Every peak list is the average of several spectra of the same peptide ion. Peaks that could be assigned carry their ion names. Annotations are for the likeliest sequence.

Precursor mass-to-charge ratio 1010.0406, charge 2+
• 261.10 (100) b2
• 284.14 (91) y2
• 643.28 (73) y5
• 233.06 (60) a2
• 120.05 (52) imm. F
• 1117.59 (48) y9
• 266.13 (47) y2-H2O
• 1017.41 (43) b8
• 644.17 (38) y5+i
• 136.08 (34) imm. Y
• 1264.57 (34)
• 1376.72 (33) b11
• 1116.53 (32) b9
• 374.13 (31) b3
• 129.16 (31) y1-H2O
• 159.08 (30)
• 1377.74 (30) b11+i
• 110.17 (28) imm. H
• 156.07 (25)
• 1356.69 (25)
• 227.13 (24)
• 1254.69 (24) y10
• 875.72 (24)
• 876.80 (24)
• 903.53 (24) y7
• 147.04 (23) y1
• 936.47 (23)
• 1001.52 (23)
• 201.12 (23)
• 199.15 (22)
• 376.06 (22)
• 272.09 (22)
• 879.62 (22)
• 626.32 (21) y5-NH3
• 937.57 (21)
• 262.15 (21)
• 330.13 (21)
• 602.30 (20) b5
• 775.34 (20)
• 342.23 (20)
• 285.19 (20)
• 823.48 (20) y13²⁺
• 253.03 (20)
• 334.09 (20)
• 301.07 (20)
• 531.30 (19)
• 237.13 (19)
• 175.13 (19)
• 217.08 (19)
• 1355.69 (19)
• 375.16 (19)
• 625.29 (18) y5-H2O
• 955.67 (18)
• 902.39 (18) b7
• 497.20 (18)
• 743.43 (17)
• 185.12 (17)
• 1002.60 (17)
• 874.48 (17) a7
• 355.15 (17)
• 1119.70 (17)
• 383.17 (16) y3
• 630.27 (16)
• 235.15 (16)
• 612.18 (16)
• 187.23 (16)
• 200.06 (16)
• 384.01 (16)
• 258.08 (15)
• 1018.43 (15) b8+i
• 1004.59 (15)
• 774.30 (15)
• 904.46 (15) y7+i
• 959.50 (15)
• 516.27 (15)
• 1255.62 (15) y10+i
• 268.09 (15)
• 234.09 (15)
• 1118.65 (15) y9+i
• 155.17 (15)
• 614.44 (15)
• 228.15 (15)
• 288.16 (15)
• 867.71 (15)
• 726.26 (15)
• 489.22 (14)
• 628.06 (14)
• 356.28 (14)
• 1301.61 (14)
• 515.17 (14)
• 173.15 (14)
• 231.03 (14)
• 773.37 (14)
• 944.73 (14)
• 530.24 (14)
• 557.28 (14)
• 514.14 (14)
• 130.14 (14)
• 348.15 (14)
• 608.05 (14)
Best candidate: LFILDYHDVFLPYVHK (99%)
Modified residues: none
Elemental formula: C101H143N21O23
Theoretical neutral mass: 2018.0666 Da
Matched intensity: 45%
Backbone bonds with an ion: 11 of 15

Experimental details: The sample comes from Zea mays. Fragmentation mode: HCD. MS2 resolution: low (0.5 m/z tolerance).